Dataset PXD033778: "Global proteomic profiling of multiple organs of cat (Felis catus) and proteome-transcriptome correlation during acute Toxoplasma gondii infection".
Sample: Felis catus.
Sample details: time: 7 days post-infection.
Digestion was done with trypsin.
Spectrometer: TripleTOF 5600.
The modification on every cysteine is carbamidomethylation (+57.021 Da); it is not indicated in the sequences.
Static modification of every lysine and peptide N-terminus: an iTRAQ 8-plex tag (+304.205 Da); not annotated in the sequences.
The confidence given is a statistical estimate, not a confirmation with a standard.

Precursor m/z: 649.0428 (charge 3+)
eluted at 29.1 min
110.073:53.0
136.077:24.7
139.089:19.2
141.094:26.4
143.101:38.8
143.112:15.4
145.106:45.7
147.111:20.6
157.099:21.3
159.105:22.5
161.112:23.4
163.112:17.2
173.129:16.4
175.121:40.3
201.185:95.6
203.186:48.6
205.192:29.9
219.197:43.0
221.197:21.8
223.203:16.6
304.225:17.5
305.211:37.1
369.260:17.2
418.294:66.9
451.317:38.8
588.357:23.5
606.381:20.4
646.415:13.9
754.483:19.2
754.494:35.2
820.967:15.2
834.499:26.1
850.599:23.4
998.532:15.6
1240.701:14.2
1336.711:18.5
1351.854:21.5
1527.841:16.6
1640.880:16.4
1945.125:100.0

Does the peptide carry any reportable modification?
No reportable modification.

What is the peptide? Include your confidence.
ISTVELEDFKR (high)

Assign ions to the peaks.
175.12 is y1, 754.48 is y3, 1240.70 is y7, 1527.84 is y10, 418.29 is b1, 606.38 is b3, 834.50 is b5, 588.36 is b3-18, 1945.13 is precursor

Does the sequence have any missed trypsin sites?
Total missed: 1 (after K10).